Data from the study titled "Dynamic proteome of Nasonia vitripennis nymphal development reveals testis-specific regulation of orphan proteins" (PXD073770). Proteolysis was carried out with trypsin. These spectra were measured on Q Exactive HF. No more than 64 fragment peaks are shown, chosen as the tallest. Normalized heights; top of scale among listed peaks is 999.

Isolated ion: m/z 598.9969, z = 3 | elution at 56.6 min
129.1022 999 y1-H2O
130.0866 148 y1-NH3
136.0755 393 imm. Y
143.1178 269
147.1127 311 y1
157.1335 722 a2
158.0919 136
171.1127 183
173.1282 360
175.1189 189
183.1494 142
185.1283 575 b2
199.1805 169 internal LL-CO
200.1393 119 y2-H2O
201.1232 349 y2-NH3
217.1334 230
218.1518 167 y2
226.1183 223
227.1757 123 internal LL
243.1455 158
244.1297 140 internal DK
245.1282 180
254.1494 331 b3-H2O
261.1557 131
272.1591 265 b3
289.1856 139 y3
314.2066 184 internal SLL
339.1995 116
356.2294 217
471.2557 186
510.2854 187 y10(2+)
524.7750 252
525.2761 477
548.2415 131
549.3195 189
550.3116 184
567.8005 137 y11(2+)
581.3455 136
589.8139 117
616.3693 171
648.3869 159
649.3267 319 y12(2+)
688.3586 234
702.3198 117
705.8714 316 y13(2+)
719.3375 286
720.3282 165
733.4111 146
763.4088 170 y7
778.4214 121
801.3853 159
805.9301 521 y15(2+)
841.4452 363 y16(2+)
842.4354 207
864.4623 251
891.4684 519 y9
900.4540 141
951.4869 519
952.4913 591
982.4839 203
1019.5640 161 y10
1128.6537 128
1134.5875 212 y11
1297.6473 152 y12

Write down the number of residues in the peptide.
17 residues long.

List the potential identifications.
IASLLYDKGANVNFAAK
Probability correct: 99%
Could also be: none close

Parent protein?
Ankyrin-2-like (A0A7M7Q4G2), residues 303 to 319; the same sequence is also encoded elsewhere (other genes: 22).

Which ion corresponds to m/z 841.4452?
The peak at m/z 841.4452 is y16(2+): the last 16 residues (ASLLYDKGANVNFAAK), charge 2+.

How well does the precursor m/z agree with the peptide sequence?
+0.7 ppm, based on a calculated m/z of 598.9965.